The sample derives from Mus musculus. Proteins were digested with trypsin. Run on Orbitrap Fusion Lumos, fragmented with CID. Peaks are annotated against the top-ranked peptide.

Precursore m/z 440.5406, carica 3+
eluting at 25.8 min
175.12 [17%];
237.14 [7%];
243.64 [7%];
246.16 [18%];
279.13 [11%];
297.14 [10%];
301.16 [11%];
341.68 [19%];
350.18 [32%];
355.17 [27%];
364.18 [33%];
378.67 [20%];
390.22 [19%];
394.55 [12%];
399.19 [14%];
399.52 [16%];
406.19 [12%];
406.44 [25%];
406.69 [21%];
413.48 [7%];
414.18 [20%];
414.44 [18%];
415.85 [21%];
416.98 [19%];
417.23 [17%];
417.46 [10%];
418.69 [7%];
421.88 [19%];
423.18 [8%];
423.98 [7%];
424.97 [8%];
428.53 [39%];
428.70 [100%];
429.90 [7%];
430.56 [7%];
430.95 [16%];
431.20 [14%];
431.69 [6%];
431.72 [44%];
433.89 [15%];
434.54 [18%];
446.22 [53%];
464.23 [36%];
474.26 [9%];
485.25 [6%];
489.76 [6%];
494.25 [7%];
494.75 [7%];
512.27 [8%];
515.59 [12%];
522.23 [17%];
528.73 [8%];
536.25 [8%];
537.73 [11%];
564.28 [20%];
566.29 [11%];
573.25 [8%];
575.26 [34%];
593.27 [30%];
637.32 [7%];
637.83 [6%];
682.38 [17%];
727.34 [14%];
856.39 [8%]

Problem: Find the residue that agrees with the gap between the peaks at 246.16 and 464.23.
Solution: Peak-to-peak difference 218.07; matches tryptophan (W) with dioxidation, residue mass 218.07.

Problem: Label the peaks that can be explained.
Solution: {"175.12": "y1 +R", "246.16": "y2 +A", "464.23": "y3 +W(+31.99)", "593.27": "y4 +E", "297.14": "y4++", "237.14": "b2 +VH", "564.28": "b5 +PET", "727.34": "b6 +Y", "364.18": "b6++", "856.39": "b7 +E", "428.70": "b7++", "537.73": "b8++ +W(+31.99)", "573.25": "b9++ +A", "446.22": "y3-H2O", "575.26": "y4-H2O", "355.17": "b6-H2O++", "528.73": "b8-H2O++", "434.54": "precursor-H2O+++"}

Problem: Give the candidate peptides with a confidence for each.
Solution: VHPETYEW(+31.99)AR
Estimated confidence: 90%

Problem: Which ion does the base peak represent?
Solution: mz=428.70; ion=b7++; description=the first 7 residues (VHPETYE), charge 2+

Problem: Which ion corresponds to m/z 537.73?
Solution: mz=537.73; ion=b8++; description=the first 8 residues (VHPETYEW), charge 2+

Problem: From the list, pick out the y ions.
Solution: y1, y2, y3 and y4.

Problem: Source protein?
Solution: Transcription elongation factor SPT6 (Supt6h, Q62383), residues 1058 to 1067.